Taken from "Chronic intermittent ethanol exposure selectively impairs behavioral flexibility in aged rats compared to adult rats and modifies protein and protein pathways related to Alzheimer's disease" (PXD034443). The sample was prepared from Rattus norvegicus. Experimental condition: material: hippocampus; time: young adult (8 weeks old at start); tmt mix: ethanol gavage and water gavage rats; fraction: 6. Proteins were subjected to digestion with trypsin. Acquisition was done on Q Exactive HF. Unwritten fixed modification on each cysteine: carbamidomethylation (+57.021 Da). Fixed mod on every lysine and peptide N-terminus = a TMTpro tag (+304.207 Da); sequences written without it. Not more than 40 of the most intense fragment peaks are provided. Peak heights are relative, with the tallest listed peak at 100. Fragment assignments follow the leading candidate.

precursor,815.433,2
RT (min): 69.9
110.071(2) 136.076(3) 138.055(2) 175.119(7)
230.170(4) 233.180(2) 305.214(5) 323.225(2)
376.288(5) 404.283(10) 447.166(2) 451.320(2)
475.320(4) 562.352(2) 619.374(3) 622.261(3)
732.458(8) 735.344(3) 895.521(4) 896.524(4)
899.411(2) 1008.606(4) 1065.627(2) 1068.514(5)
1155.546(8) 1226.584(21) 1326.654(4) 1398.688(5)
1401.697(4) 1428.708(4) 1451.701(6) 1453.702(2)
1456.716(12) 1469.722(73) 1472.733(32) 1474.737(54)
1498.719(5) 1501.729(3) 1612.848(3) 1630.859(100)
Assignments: 175.119 is y1+ +R, 622.261 is y5+, 735.344 is y6+ +L, 1068.514 is y9+ +GLY, 1155.546 is y10+ +S, 1226.584 is y11+ +A, 404.283 is b1+ +V, 475.320 is b2+ +A, 562.352 is b3+ +S, 619.374 is b4+ +G, 732.458 is b5+ +L, 895.521 is b6+ +Y, 1008.606 is b7+ +L, 1065.627 is b8+ +G, 447.166 is y3-NH3+, 376.288 is a1+, 136.076 is imm Y, 305.214 is cleaved tag, 896.524 is b6+ isotope
What it could be: {"VASGLYLGTCER": "99%"}
PTMs: only the fixed ones | Chemical formula: C64[13C]7H117N17[15N]2O22S | Intensity explained: 24% | Protein's organism: Rattus norvegicus | Precursor neutral mass: 1628.851 Da | Residues the ladder does not order: T9-E11